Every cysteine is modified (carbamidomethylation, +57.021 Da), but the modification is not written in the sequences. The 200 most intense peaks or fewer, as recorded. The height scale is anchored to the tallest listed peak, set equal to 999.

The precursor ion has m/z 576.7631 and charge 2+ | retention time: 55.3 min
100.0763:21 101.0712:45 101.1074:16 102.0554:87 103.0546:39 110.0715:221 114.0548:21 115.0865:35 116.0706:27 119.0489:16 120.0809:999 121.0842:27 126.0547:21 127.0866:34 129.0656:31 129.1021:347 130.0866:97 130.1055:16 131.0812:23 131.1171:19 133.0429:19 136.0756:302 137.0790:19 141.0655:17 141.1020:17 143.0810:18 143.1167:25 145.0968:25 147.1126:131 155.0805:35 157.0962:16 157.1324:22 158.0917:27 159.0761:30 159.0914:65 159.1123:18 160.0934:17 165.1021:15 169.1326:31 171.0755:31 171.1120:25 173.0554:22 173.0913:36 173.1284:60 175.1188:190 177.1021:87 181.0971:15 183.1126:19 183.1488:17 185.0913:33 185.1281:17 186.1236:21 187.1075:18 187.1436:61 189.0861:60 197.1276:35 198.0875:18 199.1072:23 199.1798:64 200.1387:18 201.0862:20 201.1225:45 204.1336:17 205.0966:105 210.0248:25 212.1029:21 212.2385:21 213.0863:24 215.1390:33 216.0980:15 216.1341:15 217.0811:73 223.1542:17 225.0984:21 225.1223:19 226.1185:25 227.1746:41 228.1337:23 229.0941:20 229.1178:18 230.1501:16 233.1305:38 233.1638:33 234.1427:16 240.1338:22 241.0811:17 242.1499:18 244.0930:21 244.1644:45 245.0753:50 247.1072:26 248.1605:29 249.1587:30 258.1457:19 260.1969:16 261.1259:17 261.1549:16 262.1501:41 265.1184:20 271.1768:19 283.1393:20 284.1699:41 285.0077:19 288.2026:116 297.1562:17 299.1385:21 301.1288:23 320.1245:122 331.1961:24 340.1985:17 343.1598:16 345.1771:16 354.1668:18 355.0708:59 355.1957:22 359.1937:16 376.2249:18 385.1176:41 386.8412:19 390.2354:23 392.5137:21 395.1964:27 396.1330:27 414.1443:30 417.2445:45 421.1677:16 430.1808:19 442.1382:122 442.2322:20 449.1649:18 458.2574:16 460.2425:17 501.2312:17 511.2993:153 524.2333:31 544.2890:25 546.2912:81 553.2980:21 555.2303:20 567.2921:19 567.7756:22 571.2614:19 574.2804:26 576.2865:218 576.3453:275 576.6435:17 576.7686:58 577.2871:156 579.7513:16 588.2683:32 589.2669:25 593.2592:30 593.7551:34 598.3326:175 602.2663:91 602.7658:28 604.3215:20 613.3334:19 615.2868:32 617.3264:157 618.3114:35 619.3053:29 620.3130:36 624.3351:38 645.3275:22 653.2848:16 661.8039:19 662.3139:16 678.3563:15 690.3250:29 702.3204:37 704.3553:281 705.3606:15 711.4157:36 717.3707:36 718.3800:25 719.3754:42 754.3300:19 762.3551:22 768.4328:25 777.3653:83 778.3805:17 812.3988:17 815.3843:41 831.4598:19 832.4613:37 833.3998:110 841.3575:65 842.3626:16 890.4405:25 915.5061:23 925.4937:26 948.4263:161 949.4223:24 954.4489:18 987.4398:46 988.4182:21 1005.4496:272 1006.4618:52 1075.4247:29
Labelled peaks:
102.06 → E immonium
120.08 → F immonium
121.08 → F immonium isotope
158.09 → y1-NH3
175.12 → y1
177.10 → a2
205.10 → b2
271.18 → y2-NH3
288.20 → y2
320.12 → b3
417.24 → y3
449.16 → b4
546.29 → y4
617.33 → y5
704.36 → y6
705.36 → y6 isotope
815.38 → y7-H2O
833.40 → y7
948.43 → y8
949.42 → y8 isotope
987.44 → y9-H2O
988.42 → y9-NH3
1005.45 → y9
1006.46 → y9 isotope
ID: FGDESAEEIR
Probability correct: 99%
Lower-ranked matches: none
Modifications: none
Matched intensity: 32%
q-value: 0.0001
Protein: Protein odr-4 homolog (Odr4, Q4PJX1)
Organism: Mus musculus
Precursor neutral mass: 1151.512 Da
Probable second peptide in the scan: KSEEDGKEYHFISTEEM[Oxidation]TK [z=4] - y1 147.11, b2 216.13, y2 248.16, b3 345.18, y3 395.20, y5 653.28, y6 754.33, y7 841.36, y8 954.45

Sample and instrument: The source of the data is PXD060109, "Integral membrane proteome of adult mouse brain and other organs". The sample derives from Mus musculus. Sample conditions: genotype: wild type; material: intestine; extract: integral membrane fraction (carbonate-extracted); time: adult. Proteins were subjected to digestion with trypsin.